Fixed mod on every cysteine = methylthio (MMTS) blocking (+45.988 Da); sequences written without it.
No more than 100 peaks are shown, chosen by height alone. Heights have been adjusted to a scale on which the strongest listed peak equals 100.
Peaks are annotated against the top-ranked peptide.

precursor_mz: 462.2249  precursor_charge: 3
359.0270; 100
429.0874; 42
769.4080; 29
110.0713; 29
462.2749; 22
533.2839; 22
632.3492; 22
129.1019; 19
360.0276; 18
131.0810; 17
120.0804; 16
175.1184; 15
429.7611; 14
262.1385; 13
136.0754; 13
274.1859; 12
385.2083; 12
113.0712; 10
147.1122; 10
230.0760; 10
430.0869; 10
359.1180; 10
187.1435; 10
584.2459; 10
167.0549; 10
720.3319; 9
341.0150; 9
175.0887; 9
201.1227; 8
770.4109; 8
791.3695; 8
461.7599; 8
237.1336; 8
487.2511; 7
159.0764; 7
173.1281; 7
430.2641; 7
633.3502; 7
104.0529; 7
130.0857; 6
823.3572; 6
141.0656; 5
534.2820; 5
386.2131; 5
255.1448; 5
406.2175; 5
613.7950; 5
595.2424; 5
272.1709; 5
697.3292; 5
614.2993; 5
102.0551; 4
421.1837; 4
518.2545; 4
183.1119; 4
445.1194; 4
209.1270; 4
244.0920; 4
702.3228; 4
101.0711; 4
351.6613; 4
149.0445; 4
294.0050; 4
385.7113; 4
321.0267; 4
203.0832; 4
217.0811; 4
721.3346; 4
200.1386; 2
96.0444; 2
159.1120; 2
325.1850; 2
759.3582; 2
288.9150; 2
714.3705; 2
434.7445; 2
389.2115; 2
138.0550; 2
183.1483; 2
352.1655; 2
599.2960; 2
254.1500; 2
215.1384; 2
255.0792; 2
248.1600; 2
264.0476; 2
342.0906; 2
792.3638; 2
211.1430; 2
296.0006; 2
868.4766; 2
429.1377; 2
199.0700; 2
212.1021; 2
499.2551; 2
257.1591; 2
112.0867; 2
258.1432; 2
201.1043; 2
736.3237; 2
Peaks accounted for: 175.1184: y_1, 272.1709: y_2, 533.2839: y_4, 632.3492: y_5, 769.4080: y_6, 385.2083: y_6(2+), 868.4766: y_7, 434.7445: y_7(2+), 613.7950: y_10(2+), 159.0764: b_2, 255.1448: y_2-NH3, 141.0656: b_2-H2O, 131.0810: a_2, 359.1180: internal-DNE, 102.0551: immonium E, 110.0713: immonium H, 112.0867: immonium R-NH3, 120.0804: immonium F, 385.7113: y_6(2+) isotope, 534.2820: y_4 isotope, 614.2993: y_10(2+) isotope, 633.3502: y_5 isotope, 770.4109: y_6 isotope
First choice: GTDNEVHVFNPR
Chance of being right: 0.99
PTMs: none | Elemental formula: C59H89N19O20 | Error: -0.2 ppm | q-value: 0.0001 | Organism: Saccharomyces cerevisiae | Precursor neutral mass: 1383.653 Da

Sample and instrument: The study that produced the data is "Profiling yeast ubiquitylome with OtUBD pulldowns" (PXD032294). Organism: Saccharomyces cerevisiae. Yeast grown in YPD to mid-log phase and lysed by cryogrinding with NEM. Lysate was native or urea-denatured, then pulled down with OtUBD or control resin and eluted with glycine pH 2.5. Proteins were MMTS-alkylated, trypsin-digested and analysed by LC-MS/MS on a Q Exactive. Experimental condition: material: whole cell lysate, affinity pulldown eluate; medium: YPD; time: mid-exponential phase. Proteolysis was carried out with trypsin. Data acquired on Q Exactive.